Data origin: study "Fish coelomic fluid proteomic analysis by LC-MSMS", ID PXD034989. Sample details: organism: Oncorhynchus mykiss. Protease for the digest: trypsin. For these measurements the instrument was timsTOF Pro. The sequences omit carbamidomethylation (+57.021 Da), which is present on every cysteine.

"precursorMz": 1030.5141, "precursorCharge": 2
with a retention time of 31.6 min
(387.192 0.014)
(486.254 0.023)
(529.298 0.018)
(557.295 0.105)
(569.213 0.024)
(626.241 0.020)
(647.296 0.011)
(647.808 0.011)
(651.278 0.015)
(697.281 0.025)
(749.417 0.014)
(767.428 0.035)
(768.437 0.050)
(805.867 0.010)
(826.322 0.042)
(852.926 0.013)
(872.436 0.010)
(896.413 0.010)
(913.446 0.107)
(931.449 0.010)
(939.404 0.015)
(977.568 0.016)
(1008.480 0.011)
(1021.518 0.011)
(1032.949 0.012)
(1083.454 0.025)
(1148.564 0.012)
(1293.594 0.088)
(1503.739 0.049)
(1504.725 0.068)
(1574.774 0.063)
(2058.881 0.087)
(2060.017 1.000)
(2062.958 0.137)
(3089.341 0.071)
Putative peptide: VVASEAPLPISGIEAGM[Oxidation]CSR
P(correct): 99%
Chemical formula: C86H146N24O30S2
Calculated monoisotopic mass: 2059.0078 Da
Share of listed intensity explained: 71%
Bonds covered: 10 of 19
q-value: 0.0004
Neutral mass: 2059.014 Da
Order not fixed by the main ion series: A3-E5, P7-L8, P9-I10, S11-G12, M17-R20
Peaks accounted for:
(387.192 0.014) "unassigned"
(486.254 0.023) "b(5)"
(529.298 0.018) "a(6)"
(557.295 0.105) "b(6)"
(569.213 0.024) "y(4)"
(626.241 0.020) "y(5)"
(647.296 0.011) "y(12)²⁺"
(647.808 0.011) "unassigned"
(651.278 0.015) "unassigned"
(697.281 0.025) "y(6)"
(749.417 0.014) "b(8)-H2O"
(767.428 0.035) "b(8)"
(768.437 0.050) "unassigned"
(805.867 0.010) "unassigned"
(826.322 0.042) "y(7)"
(852.926 0.013) "unassigned"
(872.436 0.010) "unassigned"
(896.413 0.010) "unassigned"
(913.446 0.107) "unassigned"
(931.449 0.010) "y(18)²⁺"
(939.404 0.015) "y(8)"
(977.568 0.016) "b(10)"
(1008.480 0.011) "unassigned"
(1021.518 0.011) "precursor-H2O²⁺"
(1032.949 0.012) "unassigned"
(1083.454 0.025) "y(10)"
(1148.564 0.012) "unassigned"
(1293.594 0.088) "y(12)"
(1503.739 0.049) "y(14)"
(1504.725 0.068) "unassigned"
(1574.774 0.063) "y(15)"
(2058.881 0.087) "unassigned"
(2060.017 1.000) "precursor"
(2062.958 0.137) "unassigned"
(3089.341 0.071) "unassigned"